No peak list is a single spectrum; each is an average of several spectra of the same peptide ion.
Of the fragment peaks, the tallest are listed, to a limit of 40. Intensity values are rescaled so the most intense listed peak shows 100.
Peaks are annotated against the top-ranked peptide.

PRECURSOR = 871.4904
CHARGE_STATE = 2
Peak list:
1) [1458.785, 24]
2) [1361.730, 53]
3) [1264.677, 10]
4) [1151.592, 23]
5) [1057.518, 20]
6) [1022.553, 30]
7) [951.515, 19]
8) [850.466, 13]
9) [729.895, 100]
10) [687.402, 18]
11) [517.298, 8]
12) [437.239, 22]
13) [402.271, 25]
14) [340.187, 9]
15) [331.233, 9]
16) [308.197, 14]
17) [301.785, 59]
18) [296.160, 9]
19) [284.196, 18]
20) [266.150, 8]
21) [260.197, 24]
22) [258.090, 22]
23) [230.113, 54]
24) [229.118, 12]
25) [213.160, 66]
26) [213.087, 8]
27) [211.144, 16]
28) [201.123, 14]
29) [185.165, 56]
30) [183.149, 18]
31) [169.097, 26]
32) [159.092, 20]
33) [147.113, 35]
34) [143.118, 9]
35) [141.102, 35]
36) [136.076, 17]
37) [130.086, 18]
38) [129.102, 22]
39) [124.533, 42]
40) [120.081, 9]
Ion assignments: 147.11 is y1 +K, 260.20 is y2 +L, 331.23 is y3 +A, 402.27 is y4 +A, 517.30 is y5 +D, 687.40 is y7 +GI, 850.47 is y8 +Y, 951.52 is y9 +T, 1022.55 is y10 +A, 1151.59 is y11 +E, 1264.68 is y12 +L, 1361.73 is y13 +P, 1458.79 is y14 +P, 729.90 is y14(2+), 213.16 is b2 +LV, 284.20 is b3 +A, 129.10 is y1-H2O, 130.09 is y1-NH3, 185.17 is a2, 141.10 is int AP-CO, 169.10 is int AP, 183.15 is int PL-CO, 201.12 is int ID-CO, 211.14 is int PL, 229.12 is int ID, 266.15 is int APP, 308.20 is int PPL, 340.19 is int PLE, 437.24 is int PPLE, 136.08 is imm Y
ID: LVAPPLEATYGIDAALK
Match probability: 99%
Modifications: none; Molecular formula: C81H132N18O24; Intensity explained: 75%; Bonds covered: 14 of 16; Order taken from the database: L1-V2, G11-I12

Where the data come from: The sample analysed here came from Escherichia coli. Ions fragmented via HCD.